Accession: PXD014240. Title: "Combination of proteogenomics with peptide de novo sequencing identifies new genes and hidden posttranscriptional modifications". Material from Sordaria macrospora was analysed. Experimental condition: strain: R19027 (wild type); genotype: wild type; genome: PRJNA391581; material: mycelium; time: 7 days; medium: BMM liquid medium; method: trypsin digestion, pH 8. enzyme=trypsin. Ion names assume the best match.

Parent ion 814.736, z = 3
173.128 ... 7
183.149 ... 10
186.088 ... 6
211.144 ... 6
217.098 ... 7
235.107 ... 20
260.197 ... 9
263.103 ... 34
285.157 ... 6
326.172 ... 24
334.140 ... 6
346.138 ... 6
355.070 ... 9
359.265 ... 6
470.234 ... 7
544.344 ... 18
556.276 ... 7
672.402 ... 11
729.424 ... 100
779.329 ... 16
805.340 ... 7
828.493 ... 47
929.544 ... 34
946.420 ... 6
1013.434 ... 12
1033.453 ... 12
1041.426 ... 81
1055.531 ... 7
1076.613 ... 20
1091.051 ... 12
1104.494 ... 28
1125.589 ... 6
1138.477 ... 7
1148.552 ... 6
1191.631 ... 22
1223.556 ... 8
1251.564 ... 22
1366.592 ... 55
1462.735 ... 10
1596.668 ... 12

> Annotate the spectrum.
y2 +IK = 260.20, y3 +V = 359.27, y5 +GQ = 544.34, y6 +Q = 672.40, y7 +G = 729.42, y8 +V = 828.49, y9 +T = 929.54, y10 +F = 1076.61, y11 +N(deam) = 1191.63, b2 +FD = 263.10, b3 +A = 334.14, b9 = 1041.43, b10 +P = 1138.48, b11 +L = 1251.56, b12 +N(deam) = 1366.59, b21++ = 1148.55, a2 = 235.11, a9 = 1013.43, internal PL-CO = 183.15, internal GQ = 186.09, internal PL = 211.14, internal VGQ = 285.16, internal PLN(deam) = 326.17

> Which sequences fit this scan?
FDASYDRGEPLN(deam)FTVGQGQVIK 99%